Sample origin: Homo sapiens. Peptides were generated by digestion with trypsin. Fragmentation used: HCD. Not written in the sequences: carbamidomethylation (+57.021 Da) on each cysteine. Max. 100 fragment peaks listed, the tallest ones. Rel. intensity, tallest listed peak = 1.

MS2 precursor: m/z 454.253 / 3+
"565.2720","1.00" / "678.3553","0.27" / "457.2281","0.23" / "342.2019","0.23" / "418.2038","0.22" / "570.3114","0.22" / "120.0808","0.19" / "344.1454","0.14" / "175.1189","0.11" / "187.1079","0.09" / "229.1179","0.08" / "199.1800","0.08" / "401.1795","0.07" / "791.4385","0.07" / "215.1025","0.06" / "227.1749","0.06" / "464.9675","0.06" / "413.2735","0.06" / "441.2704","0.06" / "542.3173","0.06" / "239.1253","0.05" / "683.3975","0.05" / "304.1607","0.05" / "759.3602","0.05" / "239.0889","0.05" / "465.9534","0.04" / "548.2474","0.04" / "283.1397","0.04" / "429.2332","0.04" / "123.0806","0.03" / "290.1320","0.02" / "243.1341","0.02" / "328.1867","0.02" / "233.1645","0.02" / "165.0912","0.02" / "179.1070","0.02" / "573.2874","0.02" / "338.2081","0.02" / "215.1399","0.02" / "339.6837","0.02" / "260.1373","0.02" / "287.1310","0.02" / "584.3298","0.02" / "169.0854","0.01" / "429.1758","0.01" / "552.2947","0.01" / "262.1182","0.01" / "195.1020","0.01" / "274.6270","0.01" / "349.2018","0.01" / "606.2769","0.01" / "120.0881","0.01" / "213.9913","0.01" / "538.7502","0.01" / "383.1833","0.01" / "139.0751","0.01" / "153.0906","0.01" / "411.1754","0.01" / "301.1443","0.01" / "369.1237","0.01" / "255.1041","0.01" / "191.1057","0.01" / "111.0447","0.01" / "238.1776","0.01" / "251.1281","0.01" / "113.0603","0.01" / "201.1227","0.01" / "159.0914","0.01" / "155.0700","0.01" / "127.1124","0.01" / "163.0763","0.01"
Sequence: ILDVEIIFNER (confidence 0.99)
Modifications: none
Elemental formula: C62H101N15O19
Bonds covered: 9 of 10
Order not fixed by the main ion series: none
Peak assignments:
mz,ion
120.0808,imm(F)
175.1189,y1
187.1079,DV-CO internal
199.1800,a2
201.1227,LD-CO internal
215.1025,DV internal
215.1399,EI-CO internal
227.1749,b2
229.1179,LD internal
243.1341,EI internal
262.1182,FN internal
274.6270,y4-NH3++
283.1397,y4++
287.1310,y2-NH3
304.1607,y2
328.1867,LDV internal
339.6837,y5++
342.2019,b3
344.1454,DVE internal
401.1795,y3-NH3
413.2735,a4
418.2038,y3
441.2704,b4
457.2281,LDVE internal
542.3173,a5
548.2474,y4-NH3
565.2720,y4
570.3114,b5
678.3553,y5
683.3975,b6
791.4385,y6